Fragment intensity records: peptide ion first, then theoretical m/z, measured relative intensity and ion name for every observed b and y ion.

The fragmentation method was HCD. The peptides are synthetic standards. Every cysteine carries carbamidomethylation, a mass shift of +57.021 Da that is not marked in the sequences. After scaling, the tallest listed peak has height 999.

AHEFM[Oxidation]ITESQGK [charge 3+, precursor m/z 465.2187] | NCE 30
147.1128	253	y1
204.1343	289	y2
209.1033	414	b2
316.6285	253	b5^2+
325.1612	26	y6^2+
332.1928	123	y3
338.1459	367	b3
419.2249	665	y4
423.6944	182	b7^2+
485.2143	892	b4
548.2675	856	y5
632.2497	999	b5
649.3151	999	y6
745.3338	201	b6
762.3992	198	y7

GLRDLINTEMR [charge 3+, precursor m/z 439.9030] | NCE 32
171.1128	8	b2
175.1190	171	y1
221.6241	29	b4^2+
268.6285	9	y4^2+
278.1661	62	b5^2+
306.1594	446	y2
327.2139	27	b3
435.2020	215	y3
442.2408	469	b4
536.2497	332	y4
555.3250	999	b5
574.2980	13	y9^2+
650.2927	700	y5
668.4090	261	b6
763.3767	11	y6
782.4519	95	b7

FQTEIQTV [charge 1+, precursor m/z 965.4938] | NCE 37
118.0863	91	y1
219.1339	36	y2
276.1343	999	b2
347.1925	16	y3
377.1819	299	b3
506.2245	102	b4
619.3086	12	b5